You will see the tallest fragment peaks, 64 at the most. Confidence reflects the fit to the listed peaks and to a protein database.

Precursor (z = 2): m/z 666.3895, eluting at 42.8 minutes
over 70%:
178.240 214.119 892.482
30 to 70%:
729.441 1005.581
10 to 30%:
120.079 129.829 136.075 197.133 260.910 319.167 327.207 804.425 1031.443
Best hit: VNILYTAPTALR
Conf.: 0.90
Mods: none
Molecular formula: C61H102N16O17
Bonds covered: 3 of 11
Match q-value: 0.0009
Neutral mass: 1330.764 Da
Order not fixed by the main ion series: V1-N2, Y5-R12
Peak assignments: 892.482 = y8+, 1005.581 = y9+ +L, 214.119 = b2+ +VN, 327.207 = b3+ +I, 136.075 = immonium Y

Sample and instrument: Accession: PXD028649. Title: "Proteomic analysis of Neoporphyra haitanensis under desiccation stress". The sample material stems from Pyropia haitanensis. Sample details: material: thalli; treatment: hydrated (control). Cleavage enzyme: trypsin. Mass spectrometer Orbitrap Fusion Lumos, fragmentation HCD.